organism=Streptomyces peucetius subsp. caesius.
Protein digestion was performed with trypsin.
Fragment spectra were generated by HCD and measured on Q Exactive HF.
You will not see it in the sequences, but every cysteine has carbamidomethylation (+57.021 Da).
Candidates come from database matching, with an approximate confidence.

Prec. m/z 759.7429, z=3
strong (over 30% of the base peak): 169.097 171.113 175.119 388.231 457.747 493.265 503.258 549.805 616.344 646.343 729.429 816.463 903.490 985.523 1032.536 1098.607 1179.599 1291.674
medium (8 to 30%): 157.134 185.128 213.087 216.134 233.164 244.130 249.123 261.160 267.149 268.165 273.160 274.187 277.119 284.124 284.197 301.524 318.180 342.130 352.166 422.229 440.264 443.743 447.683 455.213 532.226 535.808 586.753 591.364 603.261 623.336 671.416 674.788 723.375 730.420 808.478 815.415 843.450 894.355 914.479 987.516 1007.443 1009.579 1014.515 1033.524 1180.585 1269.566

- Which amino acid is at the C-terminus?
  Arginine [R].

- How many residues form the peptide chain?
  It has 21 residues.

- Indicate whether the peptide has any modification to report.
  Negative.

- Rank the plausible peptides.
  AVLVAHHDAALFESSLLDNVR
Estimated confidence: 99%

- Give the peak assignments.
  175.119 y1, 274.187 y2, 388.231 y3, 503.258 y4, 616.344 y5, 729.429 y6, 816.463 y7, 903.490 y8, 1032.536 y9, 1179.599 y10, 171.113 b2, 284.197 b3, 591.364 b6, 843.450 b8, 422.229 b8++, 914.479 b9, 457.747 b9++, 985.523 b10, 493.265 b10++, 1098.607 b11, 549.805 b11++, 623.336 b12++, 1014.515 y9-H2O, 157.134 int(AL-CO), 185.128 int(AL), 233.164 int(LF-CO), 249.123 int(FE-CO), 261.160 int(LF), 277.119 int(FE)

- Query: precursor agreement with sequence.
  Calculation gives m/z 759.7377, hence an error of +6.8 ppm.

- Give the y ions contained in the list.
  y1, y2, y3, y4, y5, y6, y7, y8, y9 and y10.